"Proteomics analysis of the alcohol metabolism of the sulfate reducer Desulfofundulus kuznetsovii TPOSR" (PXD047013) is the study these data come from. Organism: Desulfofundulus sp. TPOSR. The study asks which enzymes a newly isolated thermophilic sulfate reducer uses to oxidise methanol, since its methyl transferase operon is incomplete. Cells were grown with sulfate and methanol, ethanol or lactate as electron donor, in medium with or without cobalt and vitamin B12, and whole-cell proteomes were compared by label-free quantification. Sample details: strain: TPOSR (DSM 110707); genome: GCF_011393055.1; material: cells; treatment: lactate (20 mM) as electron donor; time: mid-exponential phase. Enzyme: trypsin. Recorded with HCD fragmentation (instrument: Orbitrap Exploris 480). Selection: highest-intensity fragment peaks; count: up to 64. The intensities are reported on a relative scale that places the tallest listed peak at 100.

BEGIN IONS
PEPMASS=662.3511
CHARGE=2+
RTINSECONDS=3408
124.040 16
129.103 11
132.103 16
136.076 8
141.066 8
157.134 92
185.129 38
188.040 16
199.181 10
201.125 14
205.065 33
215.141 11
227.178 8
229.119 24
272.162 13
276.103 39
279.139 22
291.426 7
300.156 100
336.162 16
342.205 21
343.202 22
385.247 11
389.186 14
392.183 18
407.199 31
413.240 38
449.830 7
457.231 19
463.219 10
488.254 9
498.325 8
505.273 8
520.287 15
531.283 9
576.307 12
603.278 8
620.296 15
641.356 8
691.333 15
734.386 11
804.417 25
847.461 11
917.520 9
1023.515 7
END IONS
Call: AIDLLDYIAGM[Oxidation]L (almost certain, 99%)
Modifications: oxidation on M11 | Chemical formula: C60H98N12O19S | Share of listed intensity explained: 82% | Cleavages seen: 9 of 11 | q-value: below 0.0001 | Observed mass: 1322.688 Da
Fragment assignments:
ion	m/z
y1	132.103
Imm-Y	136.076
a2	157.134
b2	185.129
int(LL-CO)	199.181
int(ID-CO)	201.125
int(GM[Oxidation])	205.065
y2-CH4SO	215.141
int(LL)	227.178
int(ID)	229.119
a3	272.162
int(AGM[Oxidation])	276.103
y2	279.139
b3	300.156
y3	336.162
int(IDL)	342.205
y4-CH4SO	343.202
a4	385.247
y4-H2O	389.186
int(LDY)	392.183
y4	407.199
b4	413.240
int(DLLD)	457.231
int(DYIA)	463.219
int(LLDY)	505.273
y5	520.287
b6	641.356
b7	804.417
y8-CH4SO	847.461
b8	917.520